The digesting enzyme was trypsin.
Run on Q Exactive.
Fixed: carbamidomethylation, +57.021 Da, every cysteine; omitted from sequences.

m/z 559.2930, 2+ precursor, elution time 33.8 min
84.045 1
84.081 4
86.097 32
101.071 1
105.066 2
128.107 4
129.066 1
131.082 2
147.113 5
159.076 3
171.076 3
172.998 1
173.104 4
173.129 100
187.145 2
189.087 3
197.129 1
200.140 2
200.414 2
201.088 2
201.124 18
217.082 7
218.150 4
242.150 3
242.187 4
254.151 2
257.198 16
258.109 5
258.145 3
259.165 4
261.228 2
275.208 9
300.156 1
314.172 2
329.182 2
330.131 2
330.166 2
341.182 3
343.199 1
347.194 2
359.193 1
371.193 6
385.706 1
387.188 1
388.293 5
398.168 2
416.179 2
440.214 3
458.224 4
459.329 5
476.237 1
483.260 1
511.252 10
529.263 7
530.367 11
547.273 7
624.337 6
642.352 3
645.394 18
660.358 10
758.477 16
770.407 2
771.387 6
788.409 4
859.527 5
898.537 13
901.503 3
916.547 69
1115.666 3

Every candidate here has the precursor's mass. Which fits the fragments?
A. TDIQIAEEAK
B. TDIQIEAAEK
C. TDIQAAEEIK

A, that is, TDIQIAEEAK. Matches among the b and y ions: 13 for A, 10 for B and 8 for C.

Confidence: 0.99
Ion assignments: 84.045 is imm(E-H2O); 84.081 is imm(K-NH3); 86.097 is imm(L/I); 101.071 is imm(Q); 147.113 is y1; 189.087 is a2; 200.140 is y2-H2O; 201.124 is y2-NH3; 217.082 is b2; 218.150 is y2; 314.172 is internal IAE; 329.182 is y3-H2O; 330.131 is internal AEE; 330.166 is b3; 347.194 is y3; 385.706 is y7-H2O²⁺; 440.214 is b4-H2O; 458.224 is b4; 476.237 is y4; 529.263 is y5-H2O; 547.273 is y5; 624.337 is b6-H2O; 642.352 is b6; 660.358 is y6; 770.407 is y7-H2O; 771.387 is b7; 788.409 is y7; 901.503 is y8
Probably co-isolated: SIGTIDAALKK, 2+, precursor 558.84. Ions: 258.145 is b3; 275.208 is y2; 359.193 is b4; 388.293 is y3; 459.329 is y4; 530.367 is y5; 645.394 is y6; 758.477 is y7; 859.527 is y8; 916.547 is y9